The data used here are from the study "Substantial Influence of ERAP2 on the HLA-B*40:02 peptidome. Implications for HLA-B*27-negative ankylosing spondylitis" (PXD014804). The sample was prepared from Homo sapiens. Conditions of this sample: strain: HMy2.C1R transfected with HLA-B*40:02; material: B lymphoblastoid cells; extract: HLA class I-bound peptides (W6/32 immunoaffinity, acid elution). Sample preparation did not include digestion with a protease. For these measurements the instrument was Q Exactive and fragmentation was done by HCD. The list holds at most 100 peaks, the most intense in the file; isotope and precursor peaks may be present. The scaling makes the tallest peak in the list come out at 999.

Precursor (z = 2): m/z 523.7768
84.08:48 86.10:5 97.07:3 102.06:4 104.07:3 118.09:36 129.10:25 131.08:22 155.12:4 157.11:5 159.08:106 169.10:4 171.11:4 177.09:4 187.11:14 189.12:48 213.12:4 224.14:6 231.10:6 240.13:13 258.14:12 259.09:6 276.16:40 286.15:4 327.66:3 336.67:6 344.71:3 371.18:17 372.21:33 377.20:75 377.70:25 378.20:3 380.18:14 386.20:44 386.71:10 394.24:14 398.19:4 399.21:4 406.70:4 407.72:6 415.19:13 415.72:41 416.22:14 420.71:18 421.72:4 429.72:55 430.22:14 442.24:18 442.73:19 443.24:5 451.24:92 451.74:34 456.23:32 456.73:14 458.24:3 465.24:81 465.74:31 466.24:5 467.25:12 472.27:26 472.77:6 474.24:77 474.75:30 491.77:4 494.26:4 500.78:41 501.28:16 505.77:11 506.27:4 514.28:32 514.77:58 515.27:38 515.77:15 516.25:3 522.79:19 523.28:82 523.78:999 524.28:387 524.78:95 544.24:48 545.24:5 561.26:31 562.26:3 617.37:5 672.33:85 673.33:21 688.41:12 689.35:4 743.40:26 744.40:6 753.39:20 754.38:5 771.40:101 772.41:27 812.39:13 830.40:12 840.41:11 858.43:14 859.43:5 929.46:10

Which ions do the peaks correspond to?
y1 118.09, y2 189.12, y3 276.16, b2 286.15, b3 415.19, b4 544.24, b5 672.33, b5++ 336.67, b6 771.40, b6++ 386.20, b7 858.43, b7++ 429.72, b8 929.46, b8++ 465.24, y2-H2O 171.11, y3-H2O 258.14, y7-H2O 743.40, b5-H2O++ 327.66, b6-H2O 753.39, b6-H2O++ 377.20, b7-H2O++ 420.71, b8-H2O++ 456.23, precursor-H2O++ 514.77, precursor++ 523.78, internal SA-CO 131.08, internal SA 159.08, internal VS-H2O 169.10, internal VS 187.11, internal EE-CO 231.10, internal EE 259.09, immonium K-NH3 84.08, immonium E 102.06, b6-H2O++ iso1 377.70, b6++ iso1 386.71, b7++ iso1 430.22, b8-H2O++ iso1 456.73, b8++ iso1 465.74, b8++ iso2 466.24, precursor-H2O++ iso1 515.27, precursor-H2O++ iso2 515.77, precursor++ iso1 524.28, precursor++ iso2 524.78, b4 iso1 545.24, b5 iso1 673.33, y7-H2O iso1 744.40, b6 iso1 772.41, b7 iso1 859.43

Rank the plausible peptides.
{"REEEKVSAV": "very strong"}

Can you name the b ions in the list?
b2, b3, b4, b5, b6, b7 and b8.